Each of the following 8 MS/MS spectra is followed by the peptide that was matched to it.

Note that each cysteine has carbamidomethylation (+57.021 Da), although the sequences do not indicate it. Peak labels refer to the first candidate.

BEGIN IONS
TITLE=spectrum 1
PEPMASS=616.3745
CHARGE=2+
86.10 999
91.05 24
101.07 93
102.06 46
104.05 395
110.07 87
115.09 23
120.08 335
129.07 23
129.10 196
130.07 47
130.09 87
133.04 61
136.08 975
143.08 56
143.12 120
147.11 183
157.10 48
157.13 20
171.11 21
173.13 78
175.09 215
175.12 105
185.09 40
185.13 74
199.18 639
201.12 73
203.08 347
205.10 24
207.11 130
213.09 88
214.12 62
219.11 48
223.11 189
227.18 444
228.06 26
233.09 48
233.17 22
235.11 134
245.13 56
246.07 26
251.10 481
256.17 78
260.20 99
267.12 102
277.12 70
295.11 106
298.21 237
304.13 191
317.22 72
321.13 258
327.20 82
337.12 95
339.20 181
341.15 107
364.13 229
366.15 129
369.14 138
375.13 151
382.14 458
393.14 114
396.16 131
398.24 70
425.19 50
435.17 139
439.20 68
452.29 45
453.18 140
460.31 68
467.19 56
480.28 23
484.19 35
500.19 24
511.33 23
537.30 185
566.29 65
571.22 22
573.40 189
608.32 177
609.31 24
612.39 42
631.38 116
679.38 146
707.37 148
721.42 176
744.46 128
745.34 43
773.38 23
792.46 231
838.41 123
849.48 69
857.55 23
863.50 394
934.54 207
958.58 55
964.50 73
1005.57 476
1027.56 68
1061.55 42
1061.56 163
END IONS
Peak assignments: 147.11 (y1) | 260.20 (y2) | 317.22 (y3) | 480.28 (y4) | 537.30 (y5) | 721.42 (y7) | 792.46 (y8) | 863.50 (y9) | 934.54 (y10) | 1005.57 (y11) | 227.18 (b2) | 298.21 (b3) | 511.33 (b6) | 129.10 (y1-H2O) | 130.09 (y1-NH3) | 199.18 (a2) | 214.12 (int. AAA) | 256.17 (int. LAA) | 327.20 (int. LAAA) | 86.10 (imm L/I) | 136.08 (imm Y)
Top candidate: LLAAAALAGYGIK
Est. probability: 99%
Error: +0.7 ppm | Measured neutral mass: 1230.734 Da

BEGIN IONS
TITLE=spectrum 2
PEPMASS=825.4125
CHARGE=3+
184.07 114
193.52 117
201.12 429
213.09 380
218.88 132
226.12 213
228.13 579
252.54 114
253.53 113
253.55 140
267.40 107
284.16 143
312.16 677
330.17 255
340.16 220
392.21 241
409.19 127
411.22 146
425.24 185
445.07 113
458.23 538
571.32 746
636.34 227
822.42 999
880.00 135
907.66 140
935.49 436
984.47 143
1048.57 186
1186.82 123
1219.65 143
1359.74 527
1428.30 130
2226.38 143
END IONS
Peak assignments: 392.21 (y4) | 636.34 (y6) | 822.42 (y7) | 935.49 (y8) | 1359.74 (y12) | 330.17 (b3) | 984.47 (b9) | 312.16 (b3-H2O) | 411.22 (b4-H2O) | 201.12 (a2) | 213.09 (int. PD) | 226.12 (int. PQ) | 340.16 (int. PQN) | 425.24 (int. PDVI)
Top candidate: DLTVEPQNSMPDVIIWMLSGTK
Est. probability: 90%
Error: -3.1 ppm | Measured neutral mass: 2473.216 Da

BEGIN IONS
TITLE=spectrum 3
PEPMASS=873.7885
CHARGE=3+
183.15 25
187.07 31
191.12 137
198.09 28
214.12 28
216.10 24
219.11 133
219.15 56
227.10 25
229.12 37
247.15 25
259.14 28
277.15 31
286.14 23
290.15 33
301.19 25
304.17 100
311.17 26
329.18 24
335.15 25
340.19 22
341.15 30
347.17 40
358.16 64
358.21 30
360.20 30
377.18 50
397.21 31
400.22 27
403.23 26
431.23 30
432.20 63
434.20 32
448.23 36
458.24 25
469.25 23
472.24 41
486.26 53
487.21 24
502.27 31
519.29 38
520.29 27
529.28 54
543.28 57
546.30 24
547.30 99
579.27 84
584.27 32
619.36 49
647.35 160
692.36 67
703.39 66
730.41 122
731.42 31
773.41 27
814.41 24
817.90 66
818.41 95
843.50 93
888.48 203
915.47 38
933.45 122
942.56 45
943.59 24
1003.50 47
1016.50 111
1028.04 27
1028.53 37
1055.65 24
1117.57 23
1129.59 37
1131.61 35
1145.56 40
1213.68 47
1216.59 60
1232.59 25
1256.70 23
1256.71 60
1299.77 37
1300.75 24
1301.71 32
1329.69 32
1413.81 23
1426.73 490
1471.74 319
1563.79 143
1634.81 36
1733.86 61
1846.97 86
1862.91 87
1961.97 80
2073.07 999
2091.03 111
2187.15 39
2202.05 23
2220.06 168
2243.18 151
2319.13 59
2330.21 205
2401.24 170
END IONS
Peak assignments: 360.20 (y3) | 546.30 (y5) | 1016.50 (y10) | 1145.56 (y11) | 1216.59 (y12) | 1329.69 (y13) | 1426.73 (y14) | 1563.79 (y15) | 1846.97 (y18) | 2073.07 (y20) | 2243.18 (y22) | 2330.21 (y23) | 2401.24 (y24) | 219.11 (b2) | 290.15 (b3) | 377.18 (b4) | 434.20 (b5) | 915.47 (y18-NH3^2) | 1028.04 (y20-H2O^2) | 529.28 (b6-H2O) | 1028.53 (b21-H2O^2) | 191.12 (a2) | 187.07 (int. EG) | 198.09 (int. ASG-H2O) | 216.10 (int. ASG) | 227.10 (int. PE) | 329.18 (int. ASGL) | 340.19 (int. LPE) | 397.21 (int. GLPE) | 647.35 (int. PEGLLH)
Top candidate: AFASGLPEGLLHPIAEGGENLSVGQR
Est. probability: 99%
Error: -0.6 ppm | Measured neutral mass: 2618.344 Da

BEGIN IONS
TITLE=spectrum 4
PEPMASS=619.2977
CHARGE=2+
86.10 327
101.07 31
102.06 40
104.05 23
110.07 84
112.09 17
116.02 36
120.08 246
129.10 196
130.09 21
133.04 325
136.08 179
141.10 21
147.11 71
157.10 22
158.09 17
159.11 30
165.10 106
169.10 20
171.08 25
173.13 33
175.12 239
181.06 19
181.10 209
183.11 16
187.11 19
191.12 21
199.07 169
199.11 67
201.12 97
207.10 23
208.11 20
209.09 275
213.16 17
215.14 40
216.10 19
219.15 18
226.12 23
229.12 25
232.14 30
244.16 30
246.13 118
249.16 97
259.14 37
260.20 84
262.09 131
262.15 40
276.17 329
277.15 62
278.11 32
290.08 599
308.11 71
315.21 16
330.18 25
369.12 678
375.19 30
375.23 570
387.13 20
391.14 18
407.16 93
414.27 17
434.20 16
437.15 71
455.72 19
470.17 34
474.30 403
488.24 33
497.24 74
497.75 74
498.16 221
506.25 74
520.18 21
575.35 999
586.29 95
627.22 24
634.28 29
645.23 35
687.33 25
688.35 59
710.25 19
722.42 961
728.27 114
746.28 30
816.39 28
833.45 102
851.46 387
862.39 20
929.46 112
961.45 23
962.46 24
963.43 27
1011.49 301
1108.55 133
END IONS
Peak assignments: 175.12 (y1) | 276.17 (y2) | 375.23 (y3) | 474.30 (y4) | 575.35 (y5) | 722.42 (y6) | 851.46 (y7) | 1011.49 (y8) | 506.25 (y8^2) | 1108.55 (y9) | 387.13 (b3) | 158.09 (y1-NH3) | 259.14 (y2-NH3) | 833.45 (y7-H2O) | 497.24 (y8-H2O^2) | 209.09 (b2-H2O) | 369.12 (b3-H2O) | 498.16 (b4-H2O) | 645.23 (b5-H2O) | 746.28 (b6-H2O) | 102.06 (a1) | 199.11 (a2) | 173.13 (int. TV-CO) | 183.11 (int. TV-H2O) | 201.12 (int. TV) | 262.09 (int. CE-CO) | 290.08 (int. CE) | 437.15 (int. CEF) | 112.09 (imm R-NH3) | 120.08 (imm F) | 133.04 (imm C(cam)) | 497.75 (y8-H2O^2 13C)
Top candidate: EPCEFTVVTR
Est. probability: 99%
Error: -0.0 ppm | Measured neutral mass: 1236.581 Da

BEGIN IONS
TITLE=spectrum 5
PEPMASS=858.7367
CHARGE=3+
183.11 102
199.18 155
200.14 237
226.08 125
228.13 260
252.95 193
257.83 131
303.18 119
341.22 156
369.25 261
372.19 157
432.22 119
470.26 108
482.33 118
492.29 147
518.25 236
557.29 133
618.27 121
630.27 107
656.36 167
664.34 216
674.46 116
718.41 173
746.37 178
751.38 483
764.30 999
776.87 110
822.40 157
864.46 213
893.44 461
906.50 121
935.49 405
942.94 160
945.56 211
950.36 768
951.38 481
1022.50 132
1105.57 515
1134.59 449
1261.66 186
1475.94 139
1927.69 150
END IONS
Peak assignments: 303.18 (y3) | 432.22 (y4) | 764.30 (y7) | 822.40 (b7) | 935.49 (b8)
Top candidate: VPSFYLDILEIGNYWGCDEGAR
Est. probability: 90%
Error: -0.5 ppm | Measured neutral mass: 2573.188 Da

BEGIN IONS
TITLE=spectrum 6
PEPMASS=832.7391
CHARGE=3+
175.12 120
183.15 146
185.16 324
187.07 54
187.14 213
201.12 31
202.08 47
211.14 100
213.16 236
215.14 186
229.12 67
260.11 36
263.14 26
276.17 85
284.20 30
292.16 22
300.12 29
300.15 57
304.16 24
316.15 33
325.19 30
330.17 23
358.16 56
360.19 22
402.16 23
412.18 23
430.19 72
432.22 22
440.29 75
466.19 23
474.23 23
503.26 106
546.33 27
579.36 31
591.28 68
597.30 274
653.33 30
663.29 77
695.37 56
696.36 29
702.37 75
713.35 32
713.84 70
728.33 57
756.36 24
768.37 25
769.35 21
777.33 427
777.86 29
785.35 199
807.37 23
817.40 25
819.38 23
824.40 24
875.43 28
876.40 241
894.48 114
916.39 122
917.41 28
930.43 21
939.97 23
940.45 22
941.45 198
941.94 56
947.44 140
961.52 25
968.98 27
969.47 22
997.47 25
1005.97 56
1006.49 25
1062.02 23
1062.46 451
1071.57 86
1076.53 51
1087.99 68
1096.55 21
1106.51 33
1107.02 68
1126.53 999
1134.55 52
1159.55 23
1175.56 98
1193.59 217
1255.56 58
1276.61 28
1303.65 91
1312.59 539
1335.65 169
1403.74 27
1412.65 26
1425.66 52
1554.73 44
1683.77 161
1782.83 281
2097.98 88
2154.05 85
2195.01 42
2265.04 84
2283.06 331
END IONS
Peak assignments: 175.12 (y1) | 304.16 (y2) | 432.22 (y3) | 503.26 (y4) | 663.29 (y5) | 777.33 (y6) | 876.40 (y7) | 947.44 (y8) | 1062.46 (y9) | 1175.56 (y10) | 1276.61 (y11) | 215.14 (b2) | 474.23 (b4) | 961.52 (b8) | 997.47 (b17^2) | 430.19 (y7-NH3^2) | 2265.04 (y19-NH3) | 1071.57 (b9-H2O) | 1303.65 (b11-H2O) | 187.14 (a2) | 300.15 (int. IDA) | 325.19 (int. PVQ) | 330.17 (int. TID)
Top candidate: TLMQYKPVQMTIDAVNCAQER
Est. probability: 99%
Error: -0.6 ppm | Measured neutral mass: 2495.195 Da
Further peaks fit a co-eluting peptide: VLANSEVVEELGEPIMGHGEETR, 3+, precursor 832.41. Ions: 213.16 (b2) | 276.17 (y2) | 284.20 (b3) | 591.28 (y5) | 728.33 (y6) | 785.35 (y7) | 1126.53 (y10) | 1312.59 (y12) | 1554.73 (y14) | 1683.77 (y15) | 1782.83 (y16) | 2097.98 (y19) | 2283.06 (y21)

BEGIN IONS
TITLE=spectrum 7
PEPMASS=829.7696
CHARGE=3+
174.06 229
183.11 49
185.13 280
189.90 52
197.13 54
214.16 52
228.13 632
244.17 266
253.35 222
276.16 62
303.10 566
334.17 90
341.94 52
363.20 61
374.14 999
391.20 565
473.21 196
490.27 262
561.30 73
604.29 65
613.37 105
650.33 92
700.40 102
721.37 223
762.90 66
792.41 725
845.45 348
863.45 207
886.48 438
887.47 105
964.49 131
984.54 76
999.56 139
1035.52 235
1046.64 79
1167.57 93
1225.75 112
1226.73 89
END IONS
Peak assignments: 244.17 (y2) | 613.37 (y6) | 700.40 (y7) | 886.48 (y8) | 999.56 (y9) | 174.06 (b1) | 303.10 (b2) | 374.14 (b3) | 473.21 (b4)
Top candidate: (ac)-MEAVVDTNNFVLLLWSGAQLPK
Est. probability: 90%
Error: -0.4 ppm | Measured neutral mass: 2486.287 Da

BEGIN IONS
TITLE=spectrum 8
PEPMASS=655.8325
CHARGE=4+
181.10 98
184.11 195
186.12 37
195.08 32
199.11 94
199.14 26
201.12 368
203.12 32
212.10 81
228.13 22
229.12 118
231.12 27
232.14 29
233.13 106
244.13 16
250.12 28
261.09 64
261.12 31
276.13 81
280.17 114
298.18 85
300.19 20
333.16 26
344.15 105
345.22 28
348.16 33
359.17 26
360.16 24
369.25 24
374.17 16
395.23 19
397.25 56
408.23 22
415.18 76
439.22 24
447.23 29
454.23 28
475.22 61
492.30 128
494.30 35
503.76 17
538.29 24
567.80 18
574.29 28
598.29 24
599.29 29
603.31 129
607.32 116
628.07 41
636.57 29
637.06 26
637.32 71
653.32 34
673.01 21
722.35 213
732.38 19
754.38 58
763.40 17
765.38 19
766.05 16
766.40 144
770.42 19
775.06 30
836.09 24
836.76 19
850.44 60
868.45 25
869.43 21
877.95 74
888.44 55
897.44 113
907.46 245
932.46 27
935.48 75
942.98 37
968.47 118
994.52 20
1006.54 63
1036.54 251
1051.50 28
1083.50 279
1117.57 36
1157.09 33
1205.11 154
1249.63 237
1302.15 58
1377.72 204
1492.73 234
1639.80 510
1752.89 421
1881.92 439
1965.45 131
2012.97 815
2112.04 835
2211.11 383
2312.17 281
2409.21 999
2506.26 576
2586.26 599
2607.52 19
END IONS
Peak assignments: 232.14 (y2) | 345.22 (y3) | 492.30 (y4) | 607.32 (y5) | 722.35 (y6) | 850.44 (y7) | 907.46 (y8) | 454.23 (y8^2) | 1006.54 (y9) | 503.76 (y9^2) | 567.80 (y10^2) | 1249.63 (y11) | 1377.72 (y12) | 1492.73 (y13) | 1639.80 (y14) | 1752.89 (y15) | 1881.92 (y16) | 2012.97 (y17) | 2112.04 (y18) | 2211.11 (y19) | 2312.17 (y20) | 2409.21 (y21) | 1205.11 (y21^2) | 2506.26 (y22) | 836.09 (y22^3) | 212.10 (b2) | 1117.57 (y10-NH3) | 932.46 (y16-H2O^2) | 195.08 (b2-NH3) | 184.11 (a2) | 181.10 (int. PT-H2O) | 186.12 (int. GK) | 199.11 (int. PT) | 199.14 (int. VV) | 201.12 (int. TV) | 203.12 (int. VM-CO) | 228.13 (int. QV) | 231.12 (int. VM) | 244.13 (int. DK) | 261.09 (int. ME) | 280.17 (int. PTV-H2O) | 298.18 (int. PTV) | 300.19 (int. TVV) | 360.16 (int. VME) | 374.17 (int. MEL) | 395.23 (int. PPTV) | 397.25 (int. PTVV) | 494.30 (int. PPTVV)
Top candidate: NPPTVVMELFDKDQVGKDDFLGR
Est. probability: 99%
Error: +0.2 ppm | Measured neutral mass: 2619.301 Da

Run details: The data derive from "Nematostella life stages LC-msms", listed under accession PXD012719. Origin (species): Nematostella vectensis. Digest: trypsin. Measurements were performed with Q Exactive as the instrument. Fragment peaks have been charge-reduced to 1+ wherever their charge could be determined.